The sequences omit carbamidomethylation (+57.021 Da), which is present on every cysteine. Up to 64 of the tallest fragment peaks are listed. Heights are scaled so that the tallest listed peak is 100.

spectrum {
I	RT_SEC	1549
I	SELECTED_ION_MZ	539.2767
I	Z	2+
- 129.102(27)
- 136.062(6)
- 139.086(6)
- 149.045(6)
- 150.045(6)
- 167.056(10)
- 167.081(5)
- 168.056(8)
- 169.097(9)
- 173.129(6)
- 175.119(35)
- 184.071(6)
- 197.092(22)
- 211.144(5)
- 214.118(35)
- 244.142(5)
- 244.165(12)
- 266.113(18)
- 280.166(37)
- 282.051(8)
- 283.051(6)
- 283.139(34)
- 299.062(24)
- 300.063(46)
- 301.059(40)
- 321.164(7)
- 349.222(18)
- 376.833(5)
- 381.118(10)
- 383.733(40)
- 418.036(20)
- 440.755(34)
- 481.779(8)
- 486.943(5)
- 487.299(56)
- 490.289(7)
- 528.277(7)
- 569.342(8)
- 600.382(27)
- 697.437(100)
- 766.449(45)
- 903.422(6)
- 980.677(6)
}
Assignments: y1-H2O 129.102, b2-NH3 197.092, int. PL 211.144, b2 214.118, int. SR 244.142, y2 244.165, b3-H3PO4 283.139, y6(2+) 349.222, b3 381.118, y7-H3PO4(2+) 383.733, y8-H3PO4(2+) 440.755, y4 487.299, precursor-H3PO4(2+) 490.289, y5 600.382, y6 697.437
Candidates, best first:
  VNS[+79.9663]PLSRPK (confidence 0.99)
PTMs: phosphorylation on S3 | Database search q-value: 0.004 | From protein: Chromodomain Y-like protein 2 (Cdyl2, Q9D5D8) | Organism: Mus musculus | Measured neutral mass: 1076.539 Da | Stretches of unproven order: V1-N2, S6-R7, P8-K9

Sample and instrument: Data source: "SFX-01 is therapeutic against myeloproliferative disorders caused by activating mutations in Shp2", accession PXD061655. The sample originates from Mus musculus. Recorded for this sample: material: CD11b+ myeloid bone marrow cells; genotype: Ptpn11 D61G heterozygous; time: 2 h; medium: serum-free medium; extract: TiO2-enriched phosphopeptides. Digestion of the proteins employed trypsin. Acquired on Q Exactive.